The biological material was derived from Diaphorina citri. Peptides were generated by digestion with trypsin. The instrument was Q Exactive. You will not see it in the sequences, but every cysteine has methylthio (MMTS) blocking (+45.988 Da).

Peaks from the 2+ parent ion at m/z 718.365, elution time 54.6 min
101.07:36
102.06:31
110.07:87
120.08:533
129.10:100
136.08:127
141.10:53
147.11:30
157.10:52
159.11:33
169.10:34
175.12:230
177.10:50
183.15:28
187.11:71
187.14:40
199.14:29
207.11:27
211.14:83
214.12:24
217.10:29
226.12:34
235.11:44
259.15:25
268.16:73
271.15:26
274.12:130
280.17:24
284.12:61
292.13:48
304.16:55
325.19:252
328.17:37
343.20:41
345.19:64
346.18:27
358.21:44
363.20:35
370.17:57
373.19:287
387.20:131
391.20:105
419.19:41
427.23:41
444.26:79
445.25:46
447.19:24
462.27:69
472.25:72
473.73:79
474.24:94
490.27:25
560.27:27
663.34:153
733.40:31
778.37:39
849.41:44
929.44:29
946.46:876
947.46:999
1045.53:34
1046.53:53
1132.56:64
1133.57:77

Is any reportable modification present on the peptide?
No reportable modification.

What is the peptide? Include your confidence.
VGFSVPADYLPDR
How sure: confident

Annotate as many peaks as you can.
120.08	imm F
129.10	a2
136.08	imm Y
141.10	internal PA-CO
157.10	b2
159.11	internal SV-CO
169.10	internal PA
175.12	y1
183.15	internal LP-CO
187.11	internal SV
207.11	internal FS-CO
211.14	internal LP
217.10	internal FS-H2O
235.11	internal FS
268.16	internal VPA
274.12	internal GFS-H2O
284.12	internal PAD
292.13	internal GFS
304.16	b3
363.20	a4
370.17	y3-NH3
373.19	b4-H2O
387.20	y3
391.20	b4
447.19	internal PADY
462.27	a5
472.25	b5-H2O
473.73	y8(2+)
474.24	y8(2+) 13C
490.27	b5
560.27	internal PADYL
663.34	y5
778.37	y6
849.41	y7
929.44	y8-NH3
946.46	y8
947.46	y8 13C
1045.53	y9
1132.56	y10
1133.57	y10 13C

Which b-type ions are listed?
b2, b3, b4 and b5.

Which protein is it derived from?
Intersectin-1 (LOC103506839, A0A3Q0ITD4), residues 1699 to 1711; number of other genes with the same peptide: 1.

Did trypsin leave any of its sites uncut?
Zero.